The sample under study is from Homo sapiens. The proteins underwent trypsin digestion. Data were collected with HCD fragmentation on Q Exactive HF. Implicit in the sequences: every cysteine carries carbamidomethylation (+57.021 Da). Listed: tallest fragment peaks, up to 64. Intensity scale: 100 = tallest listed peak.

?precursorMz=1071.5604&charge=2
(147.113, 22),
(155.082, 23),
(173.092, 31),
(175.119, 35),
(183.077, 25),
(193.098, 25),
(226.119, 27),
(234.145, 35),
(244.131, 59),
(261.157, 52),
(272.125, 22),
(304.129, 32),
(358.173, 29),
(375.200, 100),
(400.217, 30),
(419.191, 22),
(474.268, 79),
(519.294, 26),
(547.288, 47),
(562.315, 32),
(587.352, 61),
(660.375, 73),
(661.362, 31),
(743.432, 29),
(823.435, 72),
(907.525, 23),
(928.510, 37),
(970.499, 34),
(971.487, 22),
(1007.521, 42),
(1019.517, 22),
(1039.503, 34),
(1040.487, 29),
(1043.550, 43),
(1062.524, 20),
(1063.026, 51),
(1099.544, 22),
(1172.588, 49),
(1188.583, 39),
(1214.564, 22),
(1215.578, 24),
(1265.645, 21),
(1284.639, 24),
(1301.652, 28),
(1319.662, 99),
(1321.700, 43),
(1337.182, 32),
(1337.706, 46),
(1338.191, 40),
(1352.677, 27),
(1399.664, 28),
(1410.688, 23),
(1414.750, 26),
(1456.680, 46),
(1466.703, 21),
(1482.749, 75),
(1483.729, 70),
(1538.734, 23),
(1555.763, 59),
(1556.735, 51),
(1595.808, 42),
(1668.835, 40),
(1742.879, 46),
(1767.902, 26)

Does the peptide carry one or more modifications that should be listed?
None to report.

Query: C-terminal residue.
It is lysine (K).

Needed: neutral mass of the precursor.
That works out to 2141.106 Da: (m/z − 1.00728) × 2.

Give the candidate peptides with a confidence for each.
KDGVFLYFEDNAGVIVNNK (90%)

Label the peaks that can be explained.
147.113 [y1] | 261.157 [y2] | 375.200 [y3] | 474.268 [y4] | 587.352 [y5] | 743.432 [y7] | 928.510 [y9] | 1043.550 [y10] | 1172.588 [y11] | 1319.662 [y12] | 1595.808 [y14] | 1742.879 [y15] | 244.131 [b2] | 400.217 [b4] | 547.288 [b5] | 660.375 [b6] | 823.435 [b7] | 970.499 [b8] | 1099.544 [b9] | 1214.564 [b10] | 1399.664 [b12] | 1456.680 [b13] | 1555.763 [b14] | 1668.835 [b15] | 1767.902 [b16] | 358.173 [y3-17] | 1301.652 [y12-18] | 226.119 [b2-18] | 1538.734 [b14-17] | 519.294 [a5] | 1063.026 [precursor-17^2] | 272.125 [internal DGV] | 419.191 [internal DGVF] | 1215.578 [b10 13C]

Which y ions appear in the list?
y1, y2, y3, y4, y5, y7, y9, y10, y11, y12, y14 and y15.

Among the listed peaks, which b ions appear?
b2, b4, b5, b6, b7, b8, b9, b10, b12, b13, b14, b15 and b16.

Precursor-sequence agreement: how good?
Against the calculated m/z of 1071.5469, the error is +12.6 ppm.

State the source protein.
Large ribosomal subunit protein uL14 (RPL23, P62829), residues 91 to 109.